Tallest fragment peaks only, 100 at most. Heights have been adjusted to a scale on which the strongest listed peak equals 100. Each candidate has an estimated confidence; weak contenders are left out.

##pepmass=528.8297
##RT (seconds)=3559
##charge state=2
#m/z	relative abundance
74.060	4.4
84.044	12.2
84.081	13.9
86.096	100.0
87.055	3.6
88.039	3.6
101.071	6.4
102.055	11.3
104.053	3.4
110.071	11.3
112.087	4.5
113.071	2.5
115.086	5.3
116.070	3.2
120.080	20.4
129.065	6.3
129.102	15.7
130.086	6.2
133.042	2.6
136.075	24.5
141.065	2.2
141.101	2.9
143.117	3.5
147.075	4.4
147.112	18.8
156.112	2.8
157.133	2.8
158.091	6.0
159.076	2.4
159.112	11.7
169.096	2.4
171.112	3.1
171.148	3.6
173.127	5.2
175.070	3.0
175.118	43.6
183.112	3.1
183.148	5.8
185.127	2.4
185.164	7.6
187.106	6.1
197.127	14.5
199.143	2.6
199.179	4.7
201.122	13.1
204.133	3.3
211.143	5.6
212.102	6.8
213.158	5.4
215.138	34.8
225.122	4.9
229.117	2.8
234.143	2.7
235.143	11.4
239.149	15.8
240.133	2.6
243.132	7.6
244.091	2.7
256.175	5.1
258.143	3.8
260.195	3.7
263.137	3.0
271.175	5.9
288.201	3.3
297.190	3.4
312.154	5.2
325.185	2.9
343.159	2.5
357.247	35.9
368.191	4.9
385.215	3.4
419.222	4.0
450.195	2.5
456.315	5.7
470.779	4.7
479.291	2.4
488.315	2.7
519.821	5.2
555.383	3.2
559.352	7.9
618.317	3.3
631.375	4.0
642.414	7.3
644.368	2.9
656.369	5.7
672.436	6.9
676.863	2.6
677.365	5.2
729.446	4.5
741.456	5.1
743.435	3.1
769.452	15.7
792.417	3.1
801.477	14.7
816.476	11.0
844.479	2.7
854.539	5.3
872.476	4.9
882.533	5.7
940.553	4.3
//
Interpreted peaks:
175.118  y1 +R
288.201  y2 +I
488.315  y4 +SL
559.352  y5 +A
672.436  y6 +I
801.477  y7 +E
479.291  y8^2+ +R
256.175  b2 +VR
385.215  b3 +E
656.369  b6 +IAS
769.452  b7 +L
882.533  b8 +I
158.091  y1-NH3
271.175  y2-NH3
940.553  y8-NH3
470.779  y8-NH3^2+
239.149  b2-NH3
368.191  b3-NH3
741.456  a7
854.539  a8
519.821  parent-H2O^2+
84.044  imm(E-H2O)
86.096  imm(L/I)
102.055  imm(E)
112.087  imm(R-NH3)
Call: VREIASLIR
Probability correct: 0.99
Modified residues: none
Elemental formula: C46H85N15O13
Monoisotopic mass: 1055.6451 Da
Mass error: -0.3 ppm
Organism: Sparus aurata
Precursor neutral mass: 1055.645 Da
Apparently also in the isolation window: ELSSSVVPLK (2+, m/z 529.81): y1 147.112, b2 243.132, y2 260.195, y3 357.247, y4 456.315, y5 555.383, y6 642.414, y7 729.446, y8 816.476

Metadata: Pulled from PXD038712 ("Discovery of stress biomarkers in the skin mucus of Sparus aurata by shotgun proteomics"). The sample was obtained from Sparus aurata. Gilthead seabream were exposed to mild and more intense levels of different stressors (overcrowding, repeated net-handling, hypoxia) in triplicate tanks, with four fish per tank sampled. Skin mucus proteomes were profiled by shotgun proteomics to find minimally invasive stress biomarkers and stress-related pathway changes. The digest was prepared with trypsin. Run on Q Exactive.